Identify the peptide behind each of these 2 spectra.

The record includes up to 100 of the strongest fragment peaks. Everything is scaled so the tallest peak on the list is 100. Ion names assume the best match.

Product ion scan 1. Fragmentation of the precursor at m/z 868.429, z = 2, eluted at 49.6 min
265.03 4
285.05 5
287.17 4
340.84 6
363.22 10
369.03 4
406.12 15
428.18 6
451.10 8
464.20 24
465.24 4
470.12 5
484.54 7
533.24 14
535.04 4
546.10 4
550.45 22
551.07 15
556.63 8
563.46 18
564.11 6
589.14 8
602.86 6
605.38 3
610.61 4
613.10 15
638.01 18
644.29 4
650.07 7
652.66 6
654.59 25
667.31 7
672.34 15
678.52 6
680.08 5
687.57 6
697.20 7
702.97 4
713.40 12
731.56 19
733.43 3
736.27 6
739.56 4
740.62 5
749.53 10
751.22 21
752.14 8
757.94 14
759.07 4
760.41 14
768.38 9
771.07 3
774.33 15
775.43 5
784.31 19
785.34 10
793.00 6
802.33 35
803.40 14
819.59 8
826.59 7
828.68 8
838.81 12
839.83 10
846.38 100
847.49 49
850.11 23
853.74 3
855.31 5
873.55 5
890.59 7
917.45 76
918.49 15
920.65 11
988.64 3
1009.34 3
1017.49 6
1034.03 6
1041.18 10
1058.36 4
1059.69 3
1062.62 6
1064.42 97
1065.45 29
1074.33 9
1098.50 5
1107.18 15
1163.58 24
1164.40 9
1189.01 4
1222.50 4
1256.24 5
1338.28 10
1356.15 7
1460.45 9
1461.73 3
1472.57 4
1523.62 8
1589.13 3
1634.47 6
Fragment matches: y3 at 363.22, y4 at 464.20, y5 at 563.46, y7 at 749.53, y8 at 846.38, y9 at 917.45, y10 at 1064.42, y10^2 at 533.24, y11 at 1163.58, b3 at 285.05, b6 at 672.34, b10 at 1058.36, y14-H2O^2 at 774.33, b7-NH3 at 802.33, a6 at 644.29, y4+i at 465.24, b7-NH3+i at 803.40, y8+i at 847.49, y9+i at 918.49, y10+i at 1065.45, y11+i at 1164.40
Candidate: LGNNC[+71.0371]VFAPADVTSEK, 90%

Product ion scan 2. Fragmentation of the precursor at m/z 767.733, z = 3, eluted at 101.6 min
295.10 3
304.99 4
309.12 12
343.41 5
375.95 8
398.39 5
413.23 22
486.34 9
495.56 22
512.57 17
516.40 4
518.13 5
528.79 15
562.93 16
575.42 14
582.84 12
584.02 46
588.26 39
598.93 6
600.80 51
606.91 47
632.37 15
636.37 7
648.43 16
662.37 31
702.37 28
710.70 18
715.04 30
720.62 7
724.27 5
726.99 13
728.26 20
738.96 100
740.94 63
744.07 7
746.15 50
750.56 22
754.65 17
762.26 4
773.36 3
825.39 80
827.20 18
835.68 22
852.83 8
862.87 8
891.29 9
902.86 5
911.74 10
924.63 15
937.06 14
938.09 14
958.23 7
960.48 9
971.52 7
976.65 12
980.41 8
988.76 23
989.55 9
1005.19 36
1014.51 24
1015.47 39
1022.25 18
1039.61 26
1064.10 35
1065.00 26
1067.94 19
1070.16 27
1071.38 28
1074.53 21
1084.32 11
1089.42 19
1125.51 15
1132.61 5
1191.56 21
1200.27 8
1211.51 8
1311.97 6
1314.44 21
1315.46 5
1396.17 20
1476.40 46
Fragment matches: y3 at 343.41, y7 at 728.26, y8 at 825.39, y8^2 at 413.23, y18^2 at 1014.51, b5 at 486.34, b9 at 1015.47, b11^2 at 600.80, b13^2 at 738.96, b12-H2O^2 at 648.43
Candidate: DGTVLC[+71.0371]ELINALYPEGQAPVK, 90%

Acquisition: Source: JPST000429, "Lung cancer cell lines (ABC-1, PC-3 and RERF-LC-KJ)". Material from Homo sapiens was analysed. Label-free whole-proteome profiling of three human lung adenocarcinoma cell lines (ABC-1, PC-3 and RERF-LC-KJ). Each cell line appears to have been analysed in three runs, each split into numbered fractions. The protease used was trypsin. Data were collected with CID fragmentation on LTQ Orbitrap. Expect fragment mass errors of up to 0.5 m/z.